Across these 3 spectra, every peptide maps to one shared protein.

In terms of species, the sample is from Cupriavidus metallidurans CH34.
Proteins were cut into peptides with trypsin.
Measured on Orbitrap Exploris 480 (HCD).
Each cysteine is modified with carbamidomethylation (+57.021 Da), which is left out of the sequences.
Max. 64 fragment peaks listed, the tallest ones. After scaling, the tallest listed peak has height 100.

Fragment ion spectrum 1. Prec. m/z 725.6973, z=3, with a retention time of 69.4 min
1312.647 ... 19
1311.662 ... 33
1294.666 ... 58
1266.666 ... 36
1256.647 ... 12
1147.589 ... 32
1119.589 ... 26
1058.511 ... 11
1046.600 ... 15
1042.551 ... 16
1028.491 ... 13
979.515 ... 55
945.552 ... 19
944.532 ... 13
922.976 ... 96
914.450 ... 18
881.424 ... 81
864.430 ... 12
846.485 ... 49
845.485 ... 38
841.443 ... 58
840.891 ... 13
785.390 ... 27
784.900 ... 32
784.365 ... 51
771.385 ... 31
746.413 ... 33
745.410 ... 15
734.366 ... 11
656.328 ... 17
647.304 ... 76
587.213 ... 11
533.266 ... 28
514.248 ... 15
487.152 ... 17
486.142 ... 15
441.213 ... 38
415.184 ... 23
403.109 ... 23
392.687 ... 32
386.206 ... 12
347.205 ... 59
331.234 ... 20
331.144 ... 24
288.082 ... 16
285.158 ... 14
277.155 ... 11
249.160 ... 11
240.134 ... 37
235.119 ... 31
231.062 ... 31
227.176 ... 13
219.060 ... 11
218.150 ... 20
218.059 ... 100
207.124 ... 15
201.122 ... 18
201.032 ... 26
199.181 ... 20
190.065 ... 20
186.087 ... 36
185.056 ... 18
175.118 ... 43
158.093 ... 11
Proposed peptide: GCLYLTRPSVFPHNADATR
Match confidence: 0.99
Assigned peaks:
1312.647 ... 19 "none"
1311.662 ... 33 "y12"
1294.666 ... 58 "b11"
1266.666 ... 36 "a11"
1256.647 ... 12 "none"
1147.589 ... 32 "b10"
1119.589 ... 26 "none"
1058.511 ... 11 "none"
1046.600 ... 15 "none"
1042.551 ... 16 "none"
1028.491 ... 13 "y9"
979.515 ... 55 "y17²⁺"
945.552 ... 19 "none"
944.532 ... 13 "none"
922.976 ... 96 "y16²⁺"
914.450 ... 18 "y16-NH3²⁺"
881.424 ... 81 "y8"
864.430 ... 12 "b7"
846.485 ... 49 "none"
845.485 ... 38 "none"
841.443 ... 58 "y15²⁺"
840.891 ... 13 "none"
785.390 ... 27 "none"
784.900 ... 32 "y14²⁺"
784.365 ... 51 "y7"
771.385 ... 31 "none"
746.413 ... 33 "none"
745.410 ... 15 "none"
734.366 ... 11 "y13²⁺"
656.328 ... 17 "y12²⁺"
647.304 ... 76 "y6"
587.213 ... 11 "none"
533.266 ... 28 "y5"
514.248 ... 15 "none"
487.152 ... 17 "none"
486.142 ... 15 "none"
441.213 ... 38 "y8²⁺"
415.184 ... 23 "none"
403.109 ... 23 "none"
392.687 ... 32 "y7²⁺"
386.206 ... 12 "none"
347.205 ... 59 "y3"
331.234 ... 20 "none"
331.144 ... 24 "b3"
288.082 ... 16 "none"
285.158 ... 14 "none"
277.155 ... 11 "internal LY"
249.160 ... 11 "internal LY-CO"
240.134 ... 37 "none"
235.119 ... 31 "internal PH"
231.062 ... 31 "none"
227.176 ... 13 "none"
219.060 ... 11 "b2 13C"
218.150 ... 20 "none"
218.059 ... 100 "b2"
207.124 ... 15 "internal PH-CO"
201.122 ... 18 "none"
201.032 ... 26 "none"
199.181 ... 20 "none"
190.065 ... 20 "a2"
186.087 ... 36 "internal NA"
185.056 ... 18 "none"
175.118 ... 43 "y1"
158.093 ... 11 "y1-NH3"

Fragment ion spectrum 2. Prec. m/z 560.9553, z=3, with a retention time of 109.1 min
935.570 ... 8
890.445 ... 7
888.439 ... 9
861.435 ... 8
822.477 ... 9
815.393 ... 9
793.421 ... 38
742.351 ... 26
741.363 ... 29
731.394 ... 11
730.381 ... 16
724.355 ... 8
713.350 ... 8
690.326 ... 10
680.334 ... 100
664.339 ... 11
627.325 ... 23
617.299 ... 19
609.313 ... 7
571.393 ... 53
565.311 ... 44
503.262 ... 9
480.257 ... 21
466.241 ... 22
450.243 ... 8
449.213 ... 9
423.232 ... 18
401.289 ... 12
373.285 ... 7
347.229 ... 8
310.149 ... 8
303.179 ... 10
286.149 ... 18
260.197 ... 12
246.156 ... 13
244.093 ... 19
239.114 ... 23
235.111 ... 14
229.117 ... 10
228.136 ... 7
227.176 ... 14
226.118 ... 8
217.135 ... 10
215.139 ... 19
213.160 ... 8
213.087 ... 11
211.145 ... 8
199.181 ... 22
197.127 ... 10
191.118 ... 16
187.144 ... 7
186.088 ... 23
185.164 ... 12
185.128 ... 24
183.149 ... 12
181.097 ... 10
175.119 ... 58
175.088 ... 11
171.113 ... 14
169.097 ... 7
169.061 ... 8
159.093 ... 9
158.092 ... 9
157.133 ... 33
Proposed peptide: HTAIGFNFIDVYQR
Match confidence: 0.99
Assigned peaks:
935.570 ... 8 "none"
890.445 ... 7 "none"
888.439 ... 9 "b8"
861.435 ... 8 "none"
822.477 ... 9 "none"
815.393 ... 9 "none"
793.421 ... 38 "y6"
742.351 ... 26 "none"
741.363 ... 29 "b7"
731.394 ... 11 "none"
730.381 ... 16 "none"
724.355 ... 8 "none"
713.350 ... 8 "none"
690.326 ... 10 "none"
680.334 ... 100 "y5"
664.339 ... 11 "none"
627.325 ... 23 "b6"
617.299 ... 19 "none"
609.313 ... 7 "b6-H2O"
571.393 ... 53 "none"
565.311 ... 44 "y4"
503.262 ... 9 "none"
480.257 ... 21 "b5"
466.241 ... 22 "y3"
450.243 ... 8 "none"
449.213 ... 9 "y3-NH3"
423.232 ... 18 "b4"
401.289 ... 12 "none"
373.285 ... 7 "none"
347.229 ... 8 "none"
310.149 ... 8 "b3"
303.179 ... 10 "y2"
286.149 ... 18 "y2-NH3"
260.197 ... 12 "none"
246.156 ... 13 "none"
244.093 ... 19 "none"
239.114 ... 23 "b2"
235.111 ... 14 "none"
229.117 ... 10 "internal ID"
228.136 ... 7 "none"
227.176 ... 14 "none"
226.118 ... 8 "none"
217.135 ... 10 "none"
215.139 ... 19 "none"
213.160 ... 8 "none"
213.087 ... 11 "none"
211.145 ... 8 "none"
199.181 ... 22 "none"
197.127 ... 10 "none"
191.118 ... 16 "none"
187.144 ... 7 "none"
186.088 ... 23 "none"
185.164 ... 12 "none"
185.128 ... 24 "internal AI"
183.149 ... 12 "none"
181.097 ... 10 "none"
175.119 ... 58 "y1"
175.088 ... 11 "none"
171.113 ... 14 "internal IG"
169.097 ... 7 "none"
169.061 ... 8 "none"
159.093 ... 9 "none"
158.092 ... 9 "y1-NH3"
157.133 ... 33 "internal AI-CO"

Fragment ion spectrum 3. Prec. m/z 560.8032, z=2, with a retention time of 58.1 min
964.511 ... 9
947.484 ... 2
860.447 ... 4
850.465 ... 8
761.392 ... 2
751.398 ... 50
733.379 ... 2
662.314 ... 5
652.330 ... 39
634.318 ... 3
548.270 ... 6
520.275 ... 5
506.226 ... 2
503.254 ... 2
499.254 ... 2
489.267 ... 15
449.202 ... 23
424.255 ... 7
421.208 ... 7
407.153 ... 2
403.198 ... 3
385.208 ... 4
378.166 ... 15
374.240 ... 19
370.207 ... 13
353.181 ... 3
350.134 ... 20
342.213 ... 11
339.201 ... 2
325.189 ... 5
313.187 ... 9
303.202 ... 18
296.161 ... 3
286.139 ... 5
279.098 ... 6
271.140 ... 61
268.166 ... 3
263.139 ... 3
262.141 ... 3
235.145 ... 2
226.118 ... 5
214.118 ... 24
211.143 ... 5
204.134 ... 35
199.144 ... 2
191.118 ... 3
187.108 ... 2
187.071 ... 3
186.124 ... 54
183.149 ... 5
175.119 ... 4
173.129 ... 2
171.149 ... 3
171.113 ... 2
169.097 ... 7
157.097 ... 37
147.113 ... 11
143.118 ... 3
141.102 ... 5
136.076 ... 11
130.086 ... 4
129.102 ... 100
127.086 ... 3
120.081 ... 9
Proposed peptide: GVNVVYDAVGK
Match confidence: 0.99
Assigned peaks:
964.511 ... 9 "y9"
947.484 ... 2 "y9-NH3"
860.447 ... 4 "none"
850.465 ... 8 "y8"
761.392 ... 2 "none"
751.398 ... 50 "y7"
733.379 ... 2 "none"
662.314 ... 5 "none"
652.330 ... 39 "y6"
634.318 ... 3 "y6-H2O"
548.270 ... 6 "none"
520.275 ... 5 "none"
506.226 ... 2 "none"
503.254 ... 2 "none"
499.254 ... 2 "none"
489.267 ... 15 "y5"
449.202 ... 23 "internal VYDA"
424.255 ... 7 "none"
421.208 ... 7 "none"
407.153 ... 2 "none"
403.198 ... 3 "none"
385.208 ... 4 "none"
378.166 ... 15 "internal VYD"
374.240 ... 19 "y4"
370.207 ... 13 "b4"
353.181 ... 3 "b4-NH3"
350.134 ... 20 "internal YDA"
342.213 ... 11 "a4"
339.201 ... 2 "none"
325.189 ... 5 "none"
313.187 ... 9 "internal VNV"
303.202 ... 18 "y3"
296.161 ... 3 "none"
286.139 ... 5 "internal DAV"
279.098 ... 6 "internal YD"
271.140 ... 61 "b3"
268.166 ... 3 "none"
263.139 ... 3 "internal VY"
262.141 ... 3 "none"
235.145 ... 2 "internal VY-CO"
226.118 ... 5 "none"
214.118 ... 24 "internal VN"
211.143 ... 5 "none"
204.134 ... 35 "y2"
199.144 ... 2 "internal VV"
191.118 ... 3 "none"
187.108 ... 2 "y2-NH3"
187.071 ... 3 "internal DA"
186.124 ... 54 "y2-H2O"
183.149 ... 5 "none"
175.119 ... 4 "none"
173.129 ... 2 "none"
171.149 ... 3 "internal VV-CO"
171.113 ... 2 "internal AV"
169.097 ... 7 "none"
157.097 ... 37 "b2"
147.113 ... 11 "y1"
143.118 ... 3 "internal AV-CO"
141.102 ... 5 "none"
136.076 ... 11 "imm Y"
130.086 ... 4 "y1-NH3"
129.102 ... 100 "a2"
127.086 ... 3 "none"
120.081 ... 9 "none"

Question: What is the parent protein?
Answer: Quinone oxidoreductase, NADPH-dependent (qor, Q1LRZ3).

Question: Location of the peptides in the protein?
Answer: HTAIGFNFIDVYQR (38-51), GVNVVYDAVGK (211-221), GCLYLTRPSVFPHNADATR (259-277).

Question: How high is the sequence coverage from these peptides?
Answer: 44 of 327 residues, which is 13%.